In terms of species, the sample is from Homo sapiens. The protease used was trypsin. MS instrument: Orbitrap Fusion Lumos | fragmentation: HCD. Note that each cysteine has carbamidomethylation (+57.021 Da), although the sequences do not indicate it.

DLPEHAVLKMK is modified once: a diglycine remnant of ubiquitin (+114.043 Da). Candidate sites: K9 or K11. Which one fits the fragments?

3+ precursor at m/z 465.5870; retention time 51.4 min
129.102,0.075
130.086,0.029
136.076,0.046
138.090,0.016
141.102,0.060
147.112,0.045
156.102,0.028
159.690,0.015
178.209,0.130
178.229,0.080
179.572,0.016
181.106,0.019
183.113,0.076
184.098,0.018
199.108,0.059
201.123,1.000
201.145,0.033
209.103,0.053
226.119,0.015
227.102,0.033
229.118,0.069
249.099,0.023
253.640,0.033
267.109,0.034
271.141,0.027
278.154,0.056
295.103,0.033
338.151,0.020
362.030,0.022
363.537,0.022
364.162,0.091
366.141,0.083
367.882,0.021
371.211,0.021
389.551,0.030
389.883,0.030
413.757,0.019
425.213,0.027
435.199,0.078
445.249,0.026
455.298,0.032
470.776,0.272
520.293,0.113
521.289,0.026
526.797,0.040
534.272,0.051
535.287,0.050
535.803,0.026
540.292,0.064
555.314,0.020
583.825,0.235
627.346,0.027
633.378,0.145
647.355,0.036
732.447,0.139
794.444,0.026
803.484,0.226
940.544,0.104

DLPEHAVLK(gg)MK, modified at K9. Placement on K9 fits y1+ at 147.112 and y2+ at 278.154; placement on K11 does not.

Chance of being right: 99%
Ions assigned:
* 129.10 = y1-H2O+
* 130.09 = y1-NH3+
* 147.11 = y1+
* 199.11 = internal PE-CO
* 201.12 = a2+
* 209.10 = internal HA
* 227.10 = internal PE
* 229.12 = b2+
* 249.10 = internal EH-H2O
* 267.11 = internal EH
* 278.15 = y2+
* 364.16 = internal PEH
* 389.55 = y9+++
* 389.88 = y9+++ isotope
* 435.20 = internal PEHA
* 455.30 = internal VLK(gg)
* 470.78 = y7++
* 520.29 = y3+
* 534.27 = internal PEHAV
* 583.83 = y9++
* 633.38 = y4+
* 647.36 = internal PEHAVL
* 732.45 = y5+
* 803.48 = y6+
* 940.54 = y7+